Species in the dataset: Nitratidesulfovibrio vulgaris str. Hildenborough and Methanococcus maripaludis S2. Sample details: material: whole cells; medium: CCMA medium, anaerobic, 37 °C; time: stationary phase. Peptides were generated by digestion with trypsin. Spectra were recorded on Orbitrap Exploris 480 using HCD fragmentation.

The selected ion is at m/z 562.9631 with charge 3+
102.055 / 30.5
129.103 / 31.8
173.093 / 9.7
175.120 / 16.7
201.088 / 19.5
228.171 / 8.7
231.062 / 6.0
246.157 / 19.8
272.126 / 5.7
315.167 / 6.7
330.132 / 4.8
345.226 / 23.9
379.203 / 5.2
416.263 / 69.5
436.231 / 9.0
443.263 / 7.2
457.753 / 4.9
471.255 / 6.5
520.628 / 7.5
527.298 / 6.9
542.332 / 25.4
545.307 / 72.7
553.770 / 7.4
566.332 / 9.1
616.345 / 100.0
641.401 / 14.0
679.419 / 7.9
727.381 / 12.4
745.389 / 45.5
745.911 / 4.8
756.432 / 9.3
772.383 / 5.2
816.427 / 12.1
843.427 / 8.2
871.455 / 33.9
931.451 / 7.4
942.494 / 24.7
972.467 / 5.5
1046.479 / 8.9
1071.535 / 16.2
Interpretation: VKVSGAVDDAEAEAVAR
Posterior probability: 98%
Not ruled out: -
Modifications: none
Intensity explained: 85%
Precursor neutral mass: 1685.867 Da
Assigned peaks:
102.055: immonium E
173.093: internal AE-CO
175.120: y1
201.088: internal AE
228.171: b2
231.062: internal DD
246.157: y2
272.126: internal AEA
315.167: internal VSGA
330.132: internal VDD
345.226: y3
416.263: y4
436.231: b9(2+)
527.298: y5-H2O
542.332: b6
545.307: y5
616.345: y6
641.401: b7
727.381: y7-H2O
745.389: y7
756.432: b8
816.427: y8
871.455: b9
931.451: y9
942.494: b10
1046.479: y10
1071.535: b11